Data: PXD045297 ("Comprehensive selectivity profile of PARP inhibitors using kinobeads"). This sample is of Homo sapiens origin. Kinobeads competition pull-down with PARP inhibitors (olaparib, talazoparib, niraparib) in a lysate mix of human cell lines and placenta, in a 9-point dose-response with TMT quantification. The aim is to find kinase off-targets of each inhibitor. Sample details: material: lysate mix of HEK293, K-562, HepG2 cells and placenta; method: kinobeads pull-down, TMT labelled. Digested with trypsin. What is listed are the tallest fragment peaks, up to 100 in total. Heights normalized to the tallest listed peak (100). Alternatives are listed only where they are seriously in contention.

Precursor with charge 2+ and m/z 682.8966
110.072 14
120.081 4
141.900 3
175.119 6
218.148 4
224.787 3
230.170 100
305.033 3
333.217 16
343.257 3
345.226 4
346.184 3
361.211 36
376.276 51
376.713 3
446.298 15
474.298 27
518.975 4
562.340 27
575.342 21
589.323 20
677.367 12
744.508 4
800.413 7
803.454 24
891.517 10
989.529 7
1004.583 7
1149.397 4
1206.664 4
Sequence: (+229.16)-MLTIDADK(+229.16) (confident, 99%)
Monoisotopic mass: 1363.7787 Da
Precursor mass error: -0.0 ppm
Matched intensity: 75%
Backbone bonds with an ion: 6 of 7
Neutral mass: 1363.779 Da
Residues the ladder does not order: A6-D7
Fragment assignments: 230.170 = whole tag, 333.217 = a1, 361.211 = b1, 376.276 = y1, 446.298 = a2, 474.298 = b2, 562.340 = y3, 575.342 = b3, 677.367 = y4, 803.454 = b5, 1004.583 = y7